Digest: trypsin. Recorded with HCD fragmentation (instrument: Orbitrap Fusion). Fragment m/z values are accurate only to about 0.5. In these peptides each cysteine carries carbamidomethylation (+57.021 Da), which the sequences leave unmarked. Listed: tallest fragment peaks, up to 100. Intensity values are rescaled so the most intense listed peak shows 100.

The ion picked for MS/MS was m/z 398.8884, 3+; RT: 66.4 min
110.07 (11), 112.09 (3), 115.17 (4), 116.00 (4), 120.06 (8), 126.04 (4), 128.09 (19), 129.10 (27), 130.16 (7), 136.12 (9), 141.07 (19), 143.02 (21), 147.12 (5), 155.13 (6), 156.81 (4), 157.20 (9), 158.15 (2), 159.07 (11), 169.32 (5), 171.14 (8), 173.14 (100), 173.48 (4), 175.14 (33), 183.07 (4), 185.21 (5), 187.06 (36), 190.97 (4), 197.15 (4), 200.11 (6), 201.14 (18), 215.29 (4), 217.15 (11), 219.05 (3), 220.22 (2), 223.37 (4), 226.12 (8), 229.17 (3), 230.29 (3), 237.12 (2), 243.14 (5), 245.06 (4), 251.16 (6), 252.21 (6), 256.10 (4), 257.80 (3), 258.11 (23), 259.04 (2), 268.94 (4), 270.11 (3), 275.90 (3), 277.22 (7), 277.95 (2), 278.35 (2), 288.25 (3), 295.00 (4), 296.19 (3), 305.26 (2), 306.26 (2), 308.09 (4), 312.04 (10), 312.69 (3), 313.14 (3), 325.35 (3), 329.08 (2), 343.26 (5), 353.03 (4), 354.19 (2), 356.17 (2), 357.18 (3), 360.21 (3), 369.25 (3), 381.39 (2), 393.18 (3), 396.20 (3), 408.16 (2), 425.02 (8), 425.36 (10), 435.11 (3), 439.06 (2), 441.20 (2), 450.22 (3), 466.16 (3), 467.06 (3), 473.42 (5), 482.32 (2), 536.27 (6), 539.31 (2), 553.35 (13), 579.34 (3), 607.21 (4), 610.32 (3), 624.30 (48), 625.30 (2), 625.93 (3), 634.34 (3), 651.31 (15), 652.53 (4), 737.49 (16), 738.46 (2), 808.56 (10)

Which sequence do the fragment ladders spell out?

The precursor has m/z 398.8884 and charge 3+, which gives a neutral mass of 1193.643 Da.

y ladder, starting at 19.018 for water plus a proton, read from the C-terminus:
y1 175.14: +156.12 = R
y2 312.04: +136.90 = H
y3 425.36: +113.32 = L/I
y4 553.35: +127.99 = K/Q
y5 624.30: +70.95 = A
y6 737.49: +113.19 = L/I
y7 808.56: +71.07 = A
Between the last y ion and the whole peptide (MH+): 386.09 = unidentified residues

Here is the b series, read from the N-terminus and starting from a proton (1.007):
b2 201.14: +200.13 = maybe A + E, or L/I + S, or T + V; order not shown
b3 258.11: +56.97 = G

Across the two ladders, b 258.11 to the complement of y 808.56: 128.99 = E

Sequence with mass gaps: (200.13 Da)GEALA(K/Q)LHR. L = Leu or Ile.

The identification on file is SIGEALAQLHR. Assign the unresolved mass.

200.13 = SI (calculated 200.116)
Calculated mass 1193.652 Da; observed 1193.643 Da.

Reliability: 0.99
Assignments: H immonium 110.07 | a2 173.14 | y1 175.14 | b2 201.14 | b3 258.11 | y2 312.04 | y3 425.36 | y4 553.35 | y5 624.30 | y5 13C 625.30 | y6 737.49 | y6 13C 738.46 | y7 808.56